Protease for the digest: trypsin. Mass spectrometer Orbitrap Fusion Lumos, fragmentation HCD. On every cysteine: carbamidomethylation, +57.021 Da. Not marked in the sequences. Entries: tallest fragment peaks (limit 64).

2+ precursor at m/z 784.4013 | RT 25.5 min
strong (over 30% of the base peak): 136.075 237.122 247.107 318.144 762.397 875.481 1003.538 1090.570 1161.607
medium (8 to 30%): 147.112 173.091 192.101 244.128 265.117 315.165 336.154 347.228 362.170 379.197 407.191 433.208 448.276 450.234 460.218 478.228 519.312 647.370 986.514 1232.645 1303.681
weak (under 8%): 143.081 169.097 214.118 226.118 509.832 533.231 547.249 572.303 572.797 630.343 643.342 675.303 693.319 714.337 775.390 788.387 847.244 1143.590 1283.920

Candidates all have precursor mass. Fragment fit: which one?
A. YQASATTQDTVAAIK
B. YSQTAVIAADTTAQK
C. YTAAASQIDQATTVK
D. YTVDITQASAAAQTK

The peptide is YTAAASQIDQATTVK (C).

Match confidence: almost certain
Ion assignments: 147.112 [y1], 347.228 [y3], 448.276 [y4], 519.312 [y5], 647.370 [y6], 762.397 [y7], 875.481 [y8], 1003.538 [y9], 1090.570 [y10], 1161.607 [y11], 1232.645 [y12], 1303.681 [y13], 265.117 [b2], 336.154 [b3], 407.191 [b4], 478.228 [b5], 693.319 [b7], 630.343 [y6-NH3], 986.514 [y9-NH3], 1143.590 [y11-H2O], 572.303 [y11-H2O++], 572.797 [y11-NH3++], 643.342 [y13-H2O++], 247.107 [b2-H2O], 318.144 [b3-H2O], 460.218 [b5-H2O], 547.249 [b6-H2O], 675.303 [b7-H2O], 788.387 [b8-H2O], 237.122 [a2], 379.197 [a4], 450.234 [a5], 775.390 [parent-H2O++], 143.081 [internal-AA], 173.091 [internal-TA], 214.118 [internal-AAA], 226.118 [internal-TAA-H2O], 244.128 [internal-TAA], 315.165 [internal-TAAA], 136.075 [Y immonium]